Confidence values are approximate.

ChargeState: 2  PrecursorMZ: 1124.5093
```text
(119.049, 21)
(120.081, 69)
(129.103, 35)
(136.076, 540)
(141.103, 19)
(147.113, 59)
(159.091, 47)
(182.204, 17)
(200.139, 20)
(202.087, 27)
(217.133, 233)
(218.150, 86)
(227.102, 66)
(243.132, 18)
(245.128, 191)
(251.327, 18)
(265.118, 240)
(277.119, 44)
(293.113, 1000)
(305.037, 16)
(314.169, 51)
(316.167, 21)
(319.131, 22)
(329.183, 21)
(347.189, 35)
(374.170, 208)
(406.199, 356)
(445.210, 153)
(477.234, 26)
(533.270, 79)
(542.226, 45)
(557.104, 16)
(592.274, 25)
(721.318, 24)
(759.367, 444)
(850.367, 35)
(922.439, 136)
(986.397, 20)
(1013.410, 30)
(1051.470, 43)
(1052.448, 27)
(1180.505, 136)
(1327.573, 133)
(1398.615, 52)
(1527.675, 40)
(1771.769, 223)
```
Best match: YELAPFEAFEEYPEWEAK (99%)
Chemical formula: C108H142N20O33
Monoisotopic mass: 2247.0048 Da
Backbone bonds with an ion: 14 of 17
From protein: Aminopeptidase AmpS (ampS, P39762)
Protein positions: 69-86
Organism: Bacillus subtilis
Neutral mass: 2247.004 Da
Order not fixed by the main ion series: Y1-E2, P5-F6, P13-E14
Interpreted peaks:
mz,ion
293.113,b2
136.076,imm. Y
759.367,y6
406.199,b3
265.118,a2
217.133,internal PF-CO
1771.769,y14
374.170,internal PFE
245.128,internal PF
445.210,internal APFE
1180.505,y9
922.439,y7
1327.573,y10
218.150,y2
533.270,y4
120.081,imm. F
227.102,internal PE
147.113,y1
1398.615,y11
314.169,internal ELA
159.091,imm. W
542.226,internal PEWE
277.119,internal FE
1051.470,y8
1527.675,y12
129.103,y1-H2O
347.189,y3
477.234,b4
592.274,internal PFEAF
721.318,internal PFEAFE
329.183,y3-H2O
316.167,internal APF
200.139,y2-H2O
243.132,internal EL

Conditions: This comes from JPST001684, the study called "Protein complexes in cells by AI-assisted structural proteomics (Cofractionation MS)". Biological source: Bacillus subtilis subsp. subtilis str. 168. Protease: trypsin. Acquired on Q Exactive.